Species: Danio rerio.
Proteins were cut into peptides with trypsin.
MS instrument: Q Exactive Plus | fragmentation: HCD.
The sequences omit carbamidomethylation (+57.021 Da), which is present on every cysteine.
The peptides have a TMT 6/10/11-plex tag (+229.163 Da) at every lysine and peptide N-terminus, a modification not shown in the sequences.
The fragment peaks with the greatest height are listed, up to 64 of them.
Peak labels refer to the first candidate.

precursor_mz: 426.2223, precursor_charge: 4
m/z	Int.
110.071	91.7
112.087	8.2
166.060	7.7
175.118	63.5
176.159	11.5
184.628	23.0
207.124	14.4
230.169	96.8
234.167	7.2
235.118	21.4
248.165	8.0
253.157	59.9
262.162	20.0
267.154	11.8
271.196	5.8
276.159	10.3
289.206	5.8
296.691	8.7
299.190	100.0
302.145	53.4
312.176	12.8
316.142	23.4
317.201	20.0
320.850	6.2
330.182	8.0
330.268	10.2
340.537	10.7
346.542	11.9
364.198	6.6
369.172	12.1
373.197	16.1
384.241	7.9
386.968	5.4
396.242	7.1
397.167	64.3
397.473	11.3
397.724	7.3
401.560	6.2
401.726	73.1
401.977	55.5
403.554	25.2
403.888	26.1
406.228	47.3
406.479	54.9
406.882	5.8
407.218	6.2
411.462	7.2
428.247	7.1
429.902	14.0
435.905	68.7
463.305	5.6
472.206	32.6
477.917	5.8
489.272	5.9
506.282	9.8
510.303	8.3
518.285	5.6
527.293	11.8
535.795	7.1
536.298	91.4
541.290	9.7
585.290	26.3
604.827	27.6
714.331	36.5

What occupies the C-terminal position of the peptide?
R, that is, arginine.

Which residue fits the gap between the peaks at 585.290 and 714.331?
gap=129.041; residue=glutamate (E); residue mass=129.043

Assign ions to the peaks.
- 175.12: y1
- 312.18: y2
- 472.21: y3
- 585.29: y4
- 714.33: y5
- 536.30: y6++
- 604.83: y7++
- 403.55: y7+++
- 435.91: y8+++
- 397.17: b1
- 316.14: b3++
- 330.18: b4+++
- 373.20: b5+++
- 527.29: y6-H2O++
- 396.24: b2-H3PO4
- 267.15: b3-H3PO4++
- 510.30: b5-H3PO4++
- 369.17: a1
- 401.73: prec-H3PO4++++
- 207.12: PH-CO internal
- 235.12: PH internal
- 110.07: Imm-H
- 112.09: Imm-R-NH3
- 230.17: intact tag
- 401.98: prec-H3PO4++++ 13C
- 403.89: y7+++ 13C

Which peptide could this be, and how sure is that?
S[+79.9663]PHKELCHR
Chance of being right: 0.99